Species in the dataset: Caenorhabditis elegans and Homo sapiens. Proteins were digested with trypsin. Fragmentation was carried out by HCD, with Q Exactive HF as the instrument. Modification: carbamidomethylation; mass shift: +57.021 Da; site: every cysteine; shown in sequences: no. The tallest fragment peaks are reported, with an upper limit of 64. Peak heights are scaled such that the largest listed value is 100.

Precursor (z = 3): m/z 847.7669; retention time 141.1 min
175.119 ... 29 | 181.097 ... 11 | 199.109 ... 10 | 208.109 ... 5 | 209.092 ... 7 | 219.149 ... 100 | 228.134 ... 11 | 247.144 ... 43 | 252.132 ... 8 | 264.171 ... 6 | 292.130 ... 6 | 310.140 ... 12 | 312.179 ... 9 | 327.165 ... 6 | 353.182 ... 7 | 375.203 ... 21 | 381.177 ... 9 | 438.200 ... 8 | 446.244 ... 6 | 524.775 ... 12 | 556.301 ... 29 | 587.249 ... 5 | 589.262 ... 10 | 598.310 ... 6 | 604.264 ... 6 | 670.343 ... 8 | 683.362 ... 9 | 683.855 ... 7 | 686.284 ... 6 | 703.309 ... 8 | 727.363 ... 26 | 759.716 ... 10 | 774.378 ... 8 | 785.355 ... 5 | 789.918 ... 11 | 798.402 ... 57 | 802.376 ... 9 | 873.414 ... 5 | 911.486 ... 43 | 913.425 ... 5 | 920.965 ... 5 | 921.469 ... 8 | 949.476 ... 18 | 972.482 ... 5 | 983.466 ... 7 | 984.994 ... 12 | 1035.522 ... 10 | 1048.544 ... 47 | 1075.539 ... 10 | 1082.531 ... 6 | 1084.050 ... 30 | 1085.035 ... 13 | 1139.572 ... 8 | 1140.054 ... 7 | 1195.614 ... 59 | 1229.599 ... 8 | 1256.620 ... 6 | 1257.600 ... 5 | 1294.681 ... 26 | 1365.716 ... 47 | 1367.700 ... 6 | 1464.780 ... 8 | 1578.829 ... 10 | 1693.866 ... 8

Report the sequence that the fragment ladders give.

The precursor m/z of 847.7669 at charge 3+ translates to a neutral mass of 2540.279 Da.

Reading from the C-terminal end, the y series starts at water plus a proton (19.018):
y1 175.119: +156.101 = R
y2 312.179: +137.060 = H
y4 556.301: +244.122 = a gap that fits F + P, or L/I + M (order open)
y5 670.343: +114.042 = N
y6 727.363: +57.020 = G
y7 798.402: +71.039 = A
y8 911.486: +113.084 = L/I
y9 1048.544: +137.058 = H
y10 1195.614: +147.070 = F
y11 1294.681: +99.067 = V
y12 1365.716: +71.035 = A
y13 1464.780: +99.064 = V
y14 1578.829: +114.049 = N
y15 1693.866: +115.037 = D
What is left from the last y ion to MH+: 847.42 = an unassigned stretch

The b ladder begins at 1.007 (a proton) and is read from the N-terminus:
b2 247.144: +246.137 = a gap that fits F + V (order open)
b3 375.203: +128.059 = Q

The complement of y 1693.866 lies 473.22 from b 375.203: an unassigned stretch

Partial sequence: (246.137 Da)Q(473.22 Da)DNVAVFHLAGN(244.122 Da)HR. Read L as L or I.

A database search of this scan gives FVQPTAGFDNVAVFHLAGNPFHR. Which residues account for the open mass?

246.137 Da is FV, whose residues add up to 246.137.
473.22 Da is PTAGF, whose residues add up to 473.227.
244.122 Da is PF, whose residues add up to 244.121.
Peptide mass: 2540.271 Da (calculated).

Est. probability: 99%
Marked peaks: {"a2": 219.149, "y10": 1195.614, "y7": 798.402, "y9": 1048.544, "y12": 1365.716, "b2": 247.144, "y8": 911.486, "y20++": 1084.050, "y1": 175.119, "y4": 556.301, "y6": 727.363, "y11": 1294.681, "b3": 375.203, "y17++": 949.476, "y18++": 984.994, "y9++": 524.775, "int. VQ": 228.134, "int. PT-H2O": 181.097, "y14++": 789.918, "y14": 1578.829, "y20-NH3++": 1075.539, "y19++": 1035.522, "int. PTAGFD": 589.262, "int. PT": 199.109, "y12++": 683.362, "y2": 312.179, "b12-H2O": 1229.599, "y13": 1464.780, "y21-NH3++": 1139.572, "y5": 670.343, "y15": 1693.866, "y16++ isotope": 921.469, "y10++": 598.310, "y5-NH3++": 327.165, "y16++": 920.965}